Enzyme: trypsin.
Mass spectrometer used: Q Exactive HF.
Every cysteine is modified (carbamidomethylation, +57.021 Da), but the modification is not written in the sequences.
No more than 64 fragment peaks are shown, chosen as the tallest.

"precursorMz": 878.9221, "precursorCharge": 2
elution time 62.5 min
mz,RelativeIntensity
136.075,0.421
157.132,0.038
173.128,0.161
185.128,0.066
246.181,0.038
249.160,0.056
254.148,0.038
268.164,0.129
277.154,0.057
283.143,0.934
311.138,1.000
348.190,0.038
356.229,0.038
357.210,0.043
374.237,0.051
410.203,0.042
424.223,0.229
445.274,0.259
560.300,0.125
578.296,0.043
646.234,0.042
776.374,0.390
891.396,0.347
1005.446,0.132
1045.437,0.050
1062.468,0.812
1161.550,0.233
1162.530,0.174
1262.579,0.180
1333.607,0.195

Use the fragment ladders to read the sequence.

The 2+ precursor at m/z 878.9221 corresponds to a neutral mass of 1755.830 Da.

The y ions, taken from the C-terminus, build up from water plus a proton (19.018):
y2 246.181: +227.163 = a gap (could be K + V, in either order)
y3 374.237: +128.056 = Q
y4 445.274: +71.037 = A
y5 560.300: +115.026 = D
y7 776.374: +216.074 = a gap (could be D + T, or E + S, in either order)
y8 891.396: +115.022 = perhaps D
y9 1005.446: +114.050 = N
y10 1062.468: +57.022 = G
y11 1161.550: +99.082 = V
y12 1262.579: +101.029 = T
y13 1333.607: +71.028 = A
What remains between the final y ion and the whole peptide (MH+)? 423.23 = a stretch that the mass alone does not identify

b ions: N-terminus first, starting mass one proton (1.007):
b2 311.138: +310.131 = a gap (could be F + Y, in either order)
b3 424.223: +113.085 = L/I

That gives [gap 310.131]LATVGN[gap 115.022][gap 216.074]DAQ[gap 227.163]; these steps do not settle the rest. Leu and Ile weigh the same, so both are written L.

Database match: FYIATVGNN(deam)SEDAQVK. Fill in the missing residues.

FY weighs 310.132, for the gap of 310.131.
N(deam) weighs 115.027, for the gap of 115.022.
SE weighs 216.075, for the gap of 216.074.
VK weighs 227.163, for the gap of 227.163.
Total: 1755.832 Da calculated, 1755.830 Da from the precursor.

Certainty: 98%
Ions assigned: 246.18 (y2), 374.24 (y3), 445.27 (y4), 560.30 (y5), 776.37 (y7), 891.40 (y8), 1005.45 (y9), 1062.47 (y10), 1161.55 (y11), 1262.58 (y12), 1333.61 (y13), 311.14 (b2), 424.22 (b3), 356.23 (y3-H2O), 357.21 (y3-NH3), 1045.44 (y10-NH3), 578.30 (b5-H2O), 283.14 (a2), 157.13 (internal IA-CO), 185.13 (internal IA), 249.16 (internal YI-CO), 277.15 (internal YI), 348.19 (internal YIA), 136.08 (immonium Y)